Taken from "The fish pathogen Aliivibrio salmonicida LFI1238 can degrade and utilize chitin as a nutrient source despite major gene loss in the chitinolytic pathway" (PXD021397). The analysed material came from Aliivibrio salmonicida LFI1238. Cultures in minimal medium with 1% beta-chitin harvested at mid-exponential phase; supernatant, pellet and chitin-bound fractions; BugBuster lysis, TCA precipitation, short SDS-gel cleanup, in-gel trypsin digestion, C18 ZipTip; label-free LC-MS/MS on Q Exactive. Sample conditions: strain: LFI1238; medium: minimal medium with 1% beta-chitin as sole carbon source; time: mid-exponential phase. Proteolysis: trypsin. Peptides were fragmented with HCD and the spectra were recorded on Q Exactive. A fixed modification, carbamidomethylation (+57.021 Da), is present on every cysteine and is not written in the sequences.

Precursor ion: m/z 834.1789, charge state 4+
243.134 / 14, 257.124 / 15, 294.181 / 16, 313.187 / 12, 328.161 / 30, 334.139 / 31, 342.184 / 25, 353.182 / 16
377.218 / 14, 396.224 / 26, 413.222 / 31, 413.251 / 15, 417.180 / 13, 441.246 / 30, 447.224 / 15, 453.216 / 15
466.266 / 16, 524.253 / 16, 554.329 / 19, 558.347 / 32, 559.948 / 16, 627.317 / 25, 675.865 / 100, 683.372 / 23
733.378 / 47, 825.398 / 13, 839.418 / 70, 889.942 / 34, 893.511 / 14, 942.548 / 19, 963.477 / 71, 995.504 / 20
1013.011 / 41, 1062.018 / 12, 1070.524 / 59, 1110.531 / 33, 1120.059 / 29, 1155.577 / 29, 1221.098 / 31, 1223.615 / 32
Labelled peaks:
558.347  y4
942.548  y8
675.865  y12++
733.378  y13++ +D
839.418  y15++ +PD
559.948  y15+++
889.942  y16++ +T
963.477  y17++ +F
1013.011  y18++ +V
1070.524  y19++ +D
1120.059  y20++ +V
1155.577  y21++ +A
1221.098  y22++ +M
328.161  b4
441.246  b5 +L
554.329  b6 +L
683.372  b7 +E
893.511  b9 +PI
1062.018  y19-NH3++
413.251  a5
243.134  internal LE
257.124  internal GAQ
313.187  internal AQL
342.184  internal PIM
413.222  internal PIMA
417.180  internal MAVD
627.317  internal PIMAVD
Suggested sequence: AGAQLLEPIMAVDVFTPDDHVGDVIGDLNRR (prob. 0.99)
Molecular formula: C145H233N41O47S; Calculated mass: 3332.6823 Da; Explained intensity: 77%; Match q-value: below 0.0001; Species: Aliivibrio salmonicida; Precursor neutral mass: 3332.686 Da; Order not shown by the fragments: A1-Q4, P8-I9, P17-D18, H20-D23, V24-D27, L28-R31